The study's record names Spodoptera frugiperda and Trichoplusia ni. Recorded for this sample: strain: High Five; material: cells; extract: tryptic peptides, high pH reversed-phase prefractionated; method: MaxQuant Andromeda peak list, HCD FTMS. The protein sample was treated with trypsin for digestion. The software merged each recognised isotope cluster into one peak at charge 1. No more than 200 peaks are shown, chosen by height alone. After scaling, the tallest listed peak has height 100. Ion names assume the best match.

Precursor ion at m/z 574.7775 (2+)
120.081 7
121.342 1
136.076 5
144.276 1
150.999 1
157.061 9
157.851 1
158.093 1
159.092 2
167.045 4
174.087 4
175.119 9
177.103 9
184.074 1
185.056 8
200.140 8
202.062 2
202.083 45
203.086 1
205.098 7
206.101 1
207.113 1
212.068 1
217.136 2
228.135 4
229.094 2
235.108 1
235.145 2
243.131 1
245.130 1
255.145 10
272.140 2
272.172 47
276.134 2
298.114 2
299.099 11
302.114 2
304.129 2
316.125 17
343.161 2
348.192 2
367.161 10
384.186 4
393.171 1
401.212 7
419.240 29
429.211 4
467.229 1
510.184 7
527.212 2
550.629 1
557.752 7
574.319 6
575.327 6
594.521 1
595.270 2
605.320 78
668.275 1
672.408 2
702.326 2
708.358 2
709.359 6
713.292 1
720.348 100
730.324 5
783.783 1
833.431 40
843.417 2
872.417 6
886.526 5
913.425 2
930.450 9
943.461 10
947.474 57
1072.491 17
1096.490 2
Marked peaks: 175.12 is y1 | 272.17 is y2 | 419.24 is y3 | 605.32 is y4 | 720.35 is y5 | 833.43 is y6 | 947.47 is y7 | 202.08 is b2 | 316.13 is b3 | 429.21 is b4 | 730.32 is b6 | 158.09 is y1-NH3 | 255.15 is y2-NH3 | 930.45 is y7-NH3 | 184.07 is b2-H2O | 185.06 is b2-NH3 | 298.11 is b3-H2O | 299.10 is b3-NH3 | 527.21 is b5-NH3 | 713.29 is b6-NH3 | 174.09 is a2 | 401.21 is a4 | 702.33 is a6 | 200.14 is internal NL-CO | 228.14 is internal NL | 229.09 is internal NN | 245.13 is internal FP | 302.11 is internal DW | 343.16 is internal NLD | 120.08 is imm(F) | 159.09 is imm(W) | 203.09 is b2 13C
Possible peptides: {"SNNLDWFPR": "near certain"}
Modifications: none
Monoisotopic mass: 1147.5411 Da
Mass error: -0.5 ppm
Matched intensity: 77%
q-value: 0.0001
Source protein: Inositol 1,4,5-trisphosphate receptor (LOC113498357, A0A7E5W0L4)
Residues: 2642-2650